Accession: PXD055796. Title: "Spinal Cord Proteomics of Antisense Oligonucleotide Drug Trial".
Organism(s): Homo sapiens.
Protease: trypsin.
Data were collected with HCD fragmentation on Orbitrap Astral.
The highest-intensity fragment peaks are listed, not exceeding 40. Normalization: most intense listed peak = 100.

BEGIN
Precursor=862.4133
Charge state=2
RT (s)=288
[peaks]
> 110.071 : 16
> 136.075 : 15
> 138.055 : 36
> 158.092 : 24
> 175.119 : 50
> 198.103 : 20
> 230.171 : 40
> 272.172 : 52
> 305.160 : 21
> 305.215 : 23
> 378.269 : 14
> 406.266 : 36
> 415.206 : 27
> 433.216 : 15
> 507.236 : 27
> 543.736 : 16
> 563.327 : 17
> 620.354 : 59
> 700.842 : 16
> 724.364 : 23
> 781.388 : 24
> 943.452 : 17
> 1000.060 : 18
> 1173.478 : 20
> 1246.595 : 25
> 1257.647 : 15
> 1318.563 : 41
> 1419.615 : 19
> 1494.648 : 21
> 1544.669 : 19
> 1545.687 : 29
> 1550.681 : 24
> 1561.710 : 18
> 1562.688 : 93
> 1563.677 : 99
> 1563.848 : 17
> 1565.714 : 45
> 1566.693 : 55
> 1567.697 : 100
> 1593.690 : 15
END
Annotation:
175.119  y1 +R
563.327  y4 +LQF
620.354  y5 +G
943.452  y7 +YC[+57.0215]
1318.563  y11
406.266  b1 +[+304.2071]-T
724.364  b4 +GTC[+57.0215]
781.388  b5 +G
158.092  y1-NH3
305.160  y2-NH3
433.216  y3-NH3
378.269  a1
136.075  imm Y
305.215  intact tag
Shortlist:
#1 [+304.2071]-TGTC[+57.0215]GYC[+57.0215]GLQFR | 99%
Modified residues: a TMTpro tag on the N-terminus, carbamidomethylation on C4 and carbamidomethylation on C7 | Monoisotopic mass: 1722.8143 Da | Protein match: NADH dehydrogenase [ubiquinone] iron-sulfur protein 6, mitochondrial (NDUFS6, O75380) | Protein's organism: Homo sapiens | Observed mass: 1722.812 Da